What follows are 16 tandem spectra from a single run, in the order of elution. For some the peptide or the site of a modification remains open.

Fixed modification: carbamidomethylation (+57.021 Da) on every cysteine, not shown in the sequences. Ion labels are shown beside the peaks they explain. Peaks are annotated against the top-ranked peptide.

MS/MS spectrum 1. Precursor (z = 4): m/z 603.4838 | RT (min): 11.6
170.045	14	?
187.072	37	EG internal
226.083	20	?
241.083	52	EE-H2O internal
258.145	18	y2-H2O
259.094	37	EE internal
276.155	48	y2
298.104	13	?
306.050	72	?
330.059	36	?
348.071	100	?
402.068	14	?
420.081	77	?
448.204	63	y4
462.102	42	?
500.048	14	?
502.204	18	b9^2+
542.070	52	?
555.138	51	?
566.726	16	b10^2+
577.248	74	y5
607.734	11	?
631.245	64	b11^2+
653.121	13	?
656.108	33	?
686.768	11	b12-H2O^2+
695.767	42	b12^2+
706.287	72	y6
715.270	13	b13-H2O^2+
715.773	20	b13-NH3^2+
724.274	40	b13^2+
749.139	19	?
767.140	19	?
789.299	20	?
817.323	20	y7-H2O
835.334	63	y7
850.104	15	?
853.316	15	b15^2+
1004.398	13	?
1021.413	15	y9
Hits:
#1 KN[+0.9840]GNKDDDDEEEGEEEEGDEK - leaning
#2 KNGN[+0.9840]KDDDDEEEGEEEEGDEK - doubtful

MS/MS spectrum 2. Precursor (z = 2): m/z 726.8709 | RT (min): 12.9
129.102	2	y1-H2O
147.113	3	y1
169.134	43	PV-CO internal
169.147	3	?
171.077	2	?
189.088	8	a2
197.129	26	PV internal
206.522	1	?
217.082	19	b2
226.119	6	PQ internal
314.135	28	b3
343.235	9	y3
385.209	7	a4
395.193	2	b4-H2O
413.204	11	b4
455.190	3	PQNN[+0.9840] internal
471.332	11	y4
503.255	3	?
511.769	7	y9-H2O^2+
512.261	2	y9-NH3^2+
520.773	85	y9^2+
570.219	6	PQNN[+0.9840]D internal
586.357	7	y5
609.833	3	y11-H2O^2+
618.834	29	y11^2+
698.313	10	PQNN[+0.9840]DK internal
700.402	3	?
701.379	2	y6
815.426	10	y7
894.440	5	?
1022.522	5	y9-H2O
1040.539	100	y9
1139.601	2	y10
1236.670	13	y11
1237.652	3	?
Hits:
#1 SEPVPQNN[+0.9840]DKPVK - tentative
#2 SEPVPQN[+0.9840]NDKPVK - doubtful

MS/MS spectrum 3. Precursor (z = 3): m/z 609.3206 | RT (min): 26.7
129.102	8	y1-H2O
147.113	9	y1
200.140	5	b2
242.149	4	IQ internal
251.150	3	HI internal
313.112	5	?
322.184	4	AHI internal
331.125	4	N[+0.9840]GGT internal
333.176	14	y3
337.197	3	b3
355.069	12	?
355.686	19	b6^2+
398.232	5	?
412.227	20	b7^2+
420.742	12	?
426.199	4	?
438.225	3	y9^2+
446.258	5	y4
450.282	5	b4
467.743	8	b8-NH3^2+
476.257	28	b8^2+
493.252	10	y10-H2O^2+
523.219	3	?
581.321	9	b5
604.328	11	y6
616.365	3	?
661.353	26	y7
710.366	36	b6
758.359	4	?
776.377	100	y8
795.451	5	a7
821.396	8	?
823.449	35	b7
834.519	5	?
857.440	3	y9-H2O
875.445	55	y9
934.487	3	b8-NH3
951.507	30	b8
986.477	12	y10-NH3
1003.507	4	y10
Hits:
#1 KAHIMEIQVN[+0.9840]GGTIADK - confident

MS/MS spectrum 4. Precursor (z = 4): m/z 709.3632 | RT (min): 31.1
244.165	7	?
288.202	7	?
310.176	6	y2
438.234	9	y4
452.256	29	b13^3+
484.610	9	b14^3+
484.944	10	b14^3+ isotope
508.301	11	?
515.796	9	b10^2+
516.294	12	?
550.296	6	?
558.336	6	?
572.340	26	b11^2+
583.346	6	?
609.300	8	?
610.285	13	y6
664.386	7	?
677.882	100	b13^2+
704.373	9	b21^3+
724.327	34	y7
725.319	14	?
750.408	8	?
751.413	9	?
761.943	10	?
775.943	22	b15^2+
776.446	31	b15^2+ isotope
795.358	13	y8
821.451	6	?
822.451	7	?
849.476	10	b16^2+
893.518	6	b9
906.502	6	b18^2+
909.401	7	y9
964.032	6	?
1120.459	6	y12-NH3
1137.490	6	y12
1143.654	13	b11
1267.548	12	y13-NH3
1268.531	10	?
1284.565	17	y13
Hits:
#1 KGGIITVSHHLPNPVFGGNNANGN[+0.9840]GAYK - tentative
#2 KGGIITVSHHLPNPVFGGNNAN[+0.9840]GNGAYK - tentative

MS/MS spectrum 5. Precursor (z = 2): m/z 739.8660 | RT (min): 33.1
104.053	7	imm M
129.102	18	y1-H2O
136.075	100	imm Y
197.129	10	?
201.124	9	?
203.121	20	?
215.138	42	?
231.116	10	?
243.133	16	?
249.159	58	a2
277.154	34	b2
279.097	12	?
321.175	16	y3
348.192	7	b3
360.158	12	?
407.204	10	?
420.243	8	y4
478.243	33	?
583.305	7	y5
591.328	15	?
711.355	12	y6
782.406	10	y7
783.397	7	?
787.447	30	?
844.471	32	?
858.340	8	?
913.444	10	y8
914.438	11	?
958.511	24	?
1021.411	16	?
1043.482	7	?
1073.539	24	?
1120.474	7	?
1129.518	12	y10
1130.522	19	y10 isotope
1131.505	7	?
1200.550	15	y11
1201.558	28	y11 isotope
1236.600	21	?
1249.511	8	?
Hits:
#1 LYASEMAQYVSSK isolated at M+2 - fairly confident

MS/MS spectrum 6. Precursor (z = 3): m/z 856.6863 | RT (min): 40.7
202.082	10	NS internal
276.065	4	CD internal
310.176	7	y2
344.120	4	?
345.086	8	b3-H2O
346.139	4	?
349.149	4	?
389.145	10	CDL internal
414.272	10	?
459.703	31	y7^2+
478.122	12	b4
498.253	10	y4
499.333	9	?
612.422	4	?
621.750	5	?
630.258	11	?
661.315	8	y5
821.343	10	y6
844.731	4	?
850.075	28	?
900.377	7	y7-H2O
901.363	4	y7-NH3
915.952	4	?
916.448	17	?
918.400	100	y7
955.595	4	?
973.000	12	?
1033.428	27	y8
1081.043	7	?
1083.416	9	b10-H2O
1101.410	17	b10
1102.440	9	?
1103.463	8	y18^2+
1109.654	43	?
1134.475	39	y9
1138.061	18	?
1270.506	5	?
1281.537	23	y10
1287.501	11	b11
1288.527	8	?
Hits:
#1 N[+0.9840]SCDLTAHNSWFTDPCYSTYK - fairly confident

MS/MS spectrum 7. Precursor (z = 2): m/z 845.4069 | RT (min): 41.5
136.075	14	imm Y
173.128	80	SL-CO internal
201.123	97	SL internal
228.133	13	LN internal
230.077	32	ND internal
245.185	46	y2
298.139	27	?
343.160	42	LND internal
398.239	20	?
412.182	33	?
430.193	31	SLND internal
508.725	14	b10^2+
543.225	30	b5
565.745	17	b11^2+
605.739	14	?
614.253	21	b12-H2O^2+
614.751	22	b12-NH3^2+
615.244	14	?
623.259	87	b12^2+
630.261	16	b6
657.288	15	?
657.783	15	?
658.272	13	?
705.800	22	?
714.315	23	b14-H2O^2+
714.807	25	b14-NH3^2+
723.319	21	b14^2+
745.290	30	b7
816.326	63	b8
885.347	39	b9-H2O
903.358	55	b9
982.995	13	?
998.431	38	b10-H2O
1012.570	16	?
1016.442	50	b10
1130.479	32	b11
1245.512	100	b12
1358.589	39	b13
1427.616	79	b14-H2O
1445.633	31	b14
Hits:
#1 GYNHASDASLNDISIL - confident

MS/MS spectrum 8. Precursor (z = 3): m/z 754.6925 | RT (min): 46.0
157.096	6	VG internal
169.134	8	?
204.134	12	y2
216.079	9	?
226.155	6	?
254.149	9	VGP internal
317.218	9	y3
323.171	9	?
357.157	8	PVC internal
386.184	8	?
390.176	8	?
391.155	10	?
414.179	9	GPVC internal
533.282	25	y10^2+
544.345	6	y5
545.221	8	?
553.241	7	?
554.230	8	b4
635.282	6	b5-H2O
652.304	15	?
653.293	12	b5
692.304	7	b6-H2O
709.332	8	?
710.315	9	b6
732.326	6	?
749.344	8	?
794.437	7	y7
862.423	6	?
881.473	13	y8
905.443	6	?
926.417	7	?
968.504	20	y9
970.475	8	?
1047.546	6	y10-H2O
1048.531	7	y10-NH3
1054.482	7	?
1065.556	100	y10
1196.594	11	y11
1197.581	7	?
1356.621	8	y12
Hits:
#1 FN[+0.9840]QYVGPVCMPSSSYNLLGK - fairly confident

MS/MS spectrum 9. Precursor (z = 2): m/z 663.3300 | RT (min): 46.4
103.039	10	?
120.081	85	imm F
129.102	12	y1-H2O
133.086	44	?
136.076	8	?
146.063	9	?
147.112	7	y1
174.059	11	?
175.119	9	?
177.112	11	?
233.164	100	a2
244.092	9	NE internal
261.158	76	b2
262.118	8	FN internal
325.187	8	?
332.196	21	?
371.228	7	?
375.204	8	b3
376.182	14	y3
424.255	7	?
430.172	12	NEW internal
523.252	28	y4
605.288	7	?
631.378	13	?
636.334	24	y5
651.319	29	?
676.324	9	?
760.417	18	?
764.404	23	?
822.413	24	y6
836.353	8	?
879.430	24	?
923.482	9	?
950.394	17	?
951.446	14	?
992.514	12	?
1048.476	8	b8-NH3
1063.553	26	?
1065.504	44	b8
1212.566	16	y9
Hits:
#1 IFNEWLFDNK - confident

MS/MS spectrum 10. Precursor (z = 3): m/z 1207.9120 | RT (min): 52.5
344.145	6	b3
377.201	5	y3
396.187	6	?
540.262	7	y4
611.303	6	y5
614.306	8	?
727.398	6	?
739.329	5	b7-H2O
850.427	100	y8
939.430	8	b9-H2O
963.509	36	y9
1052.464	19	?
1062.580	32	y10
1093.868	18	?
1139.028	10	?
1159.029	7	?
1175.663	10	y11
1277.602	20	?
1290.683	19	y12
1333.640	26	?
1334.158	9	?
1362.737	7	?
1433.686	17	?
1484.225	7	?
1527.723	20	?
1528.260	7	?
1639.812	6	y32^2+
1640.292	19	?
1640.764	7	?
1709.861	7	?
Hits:
#1 DDLPQSTTVIYLGSHGDN[+0.9840]GASMADIVLPAAAYTEK - fairly confident

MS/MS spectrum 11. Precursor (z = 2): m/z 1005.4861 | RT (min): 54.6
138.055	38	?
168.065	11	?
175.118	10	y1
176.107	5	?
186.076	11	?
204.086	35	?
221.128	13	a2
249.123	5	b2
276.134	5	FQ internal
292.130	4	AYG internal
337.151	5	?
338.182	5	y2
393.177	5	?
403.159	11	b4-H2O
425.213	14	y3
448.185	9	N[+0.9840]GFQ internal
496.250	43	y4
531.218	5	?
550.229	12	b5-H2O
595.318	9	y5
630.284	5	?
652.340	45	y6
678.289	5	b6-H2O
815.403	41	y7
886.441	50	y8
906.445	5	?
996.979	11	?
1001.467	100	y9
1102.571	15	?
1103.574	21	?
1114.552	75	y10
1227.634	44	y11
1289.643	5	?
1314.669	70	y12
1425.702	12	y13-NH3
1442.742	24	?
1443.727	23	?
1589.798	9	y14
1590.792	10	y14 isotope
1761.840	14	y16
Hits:
#1 FTN[+0.9840]GFQSLIDAYGVASYR - confident

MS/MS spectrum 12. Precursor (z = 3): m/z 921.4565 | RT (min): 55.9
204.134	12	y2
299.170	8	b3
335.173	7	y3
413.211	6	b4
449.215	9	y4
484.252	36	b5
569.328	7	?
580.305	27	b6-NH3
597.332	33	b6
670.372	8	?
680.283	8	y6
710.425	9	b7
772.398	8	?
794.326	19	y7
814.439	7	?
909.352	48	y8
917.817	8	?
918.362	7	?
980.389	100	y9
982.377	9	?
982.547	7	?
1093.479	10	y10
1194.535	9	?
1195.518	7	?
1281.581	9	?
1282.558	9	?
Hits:
#1 ANINAILTGNPFLAASTIAN[+0.9840]NCANMGK - fairly confident

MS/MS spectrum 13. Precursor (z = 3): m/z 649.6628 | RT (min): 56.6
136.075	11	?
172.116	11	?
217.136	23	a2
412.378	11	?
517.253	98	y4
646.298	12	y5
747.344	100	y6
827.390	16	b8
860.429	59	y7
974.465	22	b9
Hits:
#1 MLDPAIGEFLLTEPNMR - fairly confident

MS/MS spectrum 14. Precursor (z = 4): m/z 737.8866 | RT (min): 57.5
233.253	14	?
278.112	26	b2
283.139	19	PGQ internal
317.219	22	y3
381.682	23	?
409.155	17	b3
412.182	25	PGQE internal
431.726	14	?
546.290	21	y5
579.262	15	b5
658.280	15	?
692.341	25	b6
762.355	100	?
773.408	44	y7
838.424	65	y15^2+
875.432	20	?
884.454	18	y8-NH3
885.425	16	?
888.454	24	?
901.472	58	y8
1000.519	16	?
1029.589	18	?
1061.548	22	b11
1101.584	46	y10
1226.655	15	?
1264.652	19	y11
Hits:
#1 YNMVAILGAAGIVPGQEYTVQNINN[+0.9840]GIK - leaning
#2 YNMVAILGAAGIVPGQEYTVQNIN[+0.9840]NGIK - doubtful

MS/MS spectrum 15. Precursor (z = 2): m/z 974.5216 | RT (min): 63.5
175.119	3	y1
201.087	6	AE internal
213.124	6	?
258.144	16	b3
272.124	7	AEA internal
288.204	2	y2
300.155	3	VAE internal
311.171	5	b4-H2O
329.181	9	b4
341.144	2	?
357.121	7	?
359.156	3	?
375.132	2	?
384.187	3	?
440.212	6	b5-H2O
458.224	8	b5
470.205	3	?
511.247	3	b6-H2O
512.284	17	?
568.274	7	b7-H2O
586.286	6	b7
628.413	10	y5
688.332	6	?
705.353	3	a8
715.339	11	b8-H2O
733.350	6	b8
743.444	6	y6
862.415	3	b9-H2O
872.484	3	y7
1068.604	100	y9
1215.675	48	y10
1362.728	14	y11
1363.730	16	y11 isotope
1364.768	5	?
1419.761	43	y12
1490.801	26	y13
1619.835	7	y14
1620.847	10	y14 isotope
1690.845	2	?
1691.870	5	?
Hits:
#1 SAVAEAGFFPVEDLLNLR - fairly confident

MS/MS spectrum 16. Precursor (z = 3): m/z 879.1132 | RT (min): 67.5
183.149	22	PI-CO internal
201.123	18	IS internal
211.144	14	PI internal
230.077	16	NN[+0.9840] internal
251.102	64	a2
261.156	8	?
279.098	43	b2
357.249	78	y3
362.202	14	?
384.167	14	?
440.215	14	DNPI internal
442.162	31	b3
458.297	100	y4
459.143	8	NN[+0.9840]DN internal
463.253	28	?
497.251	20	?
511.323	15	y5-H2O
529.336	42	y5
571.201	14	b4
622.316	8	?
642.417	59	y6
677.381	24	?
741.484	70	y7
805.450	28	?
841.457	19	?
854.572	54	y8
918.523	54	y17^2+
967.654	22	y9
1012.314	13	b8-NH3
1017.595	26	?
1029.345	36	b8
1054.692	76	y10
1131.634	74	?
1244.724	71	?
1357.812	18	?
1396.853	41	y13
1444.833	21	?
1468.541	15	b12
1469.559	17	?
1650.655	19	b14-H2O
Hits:
#1 DYYENN[+0.9840]DNPINDISILVLATPIK - tentative
#2 DYYENNDN[+0.9840]PINDISILVLATPIK - doubtful
#3 DYYEN[+0.9840]NDNPINDISILVLATPIK - doubtful

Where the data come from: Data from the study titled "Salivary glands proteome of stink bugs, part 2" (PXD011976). Sample species: Nezara viridula. Salivary gland proteomes of two phytophagous stink bugs, the invasive brown marmorated stink bug and the native southern green stink bug, were characterised by LC-MS/MS to compare salivary protein functions relevant to plant-insect interactions. This part of the dataset holds the southern green stink bug sample. Conditions of this sample: material: salivary glands; sex and stage: mature female; extract: soluble protein extract, trypsin digest. Digest: trypsin. Mass spectrometer used: Q Exactive Plus.